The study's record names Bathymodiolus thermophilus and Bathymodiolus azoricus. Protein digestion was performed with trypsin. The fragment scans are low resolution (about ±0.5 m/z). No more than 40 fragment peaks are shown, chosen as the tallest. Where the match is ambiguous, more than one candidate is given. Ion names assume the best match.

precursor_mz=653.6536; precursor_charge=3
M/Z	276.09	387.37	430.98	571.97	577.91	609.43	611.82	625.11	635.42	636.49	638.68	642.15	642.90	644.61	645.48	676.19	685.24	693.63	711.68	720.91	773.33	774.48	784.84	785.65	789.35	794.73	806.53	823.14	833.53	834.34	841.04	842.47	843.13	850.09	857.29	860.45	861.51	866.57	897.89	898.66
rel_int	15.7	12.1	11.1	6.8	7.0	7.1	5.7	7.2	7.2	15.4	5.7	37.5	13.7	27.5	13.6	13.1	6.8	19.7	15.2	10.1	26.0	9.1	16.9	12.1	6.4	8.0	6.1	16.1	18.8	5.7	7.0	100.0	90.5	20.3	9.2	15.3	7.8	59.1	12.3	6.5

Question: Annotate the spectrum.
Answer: y5 (676.19), y6 (773.33), y6++ (387.37), y7 (860.45), y7++ (430.98), y12++ (711.68), y13++ (784.84), y14++ (842.47), b2 (276.09), b5 (609.43), b11++ (642.15), y14-H2O++ (833.53), y6 M+1 (774.48), y7 M+1 (861.51)

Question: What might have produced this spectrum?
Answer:
  FQDFATIYLSPSNYHR 0.99

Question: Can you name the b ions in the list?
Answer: b2, b5 and b11.

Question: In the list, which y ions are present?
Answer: y5, y6, y7, y12, y13 and y14.

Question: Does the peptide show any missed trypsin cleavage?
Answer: The peptide contains none.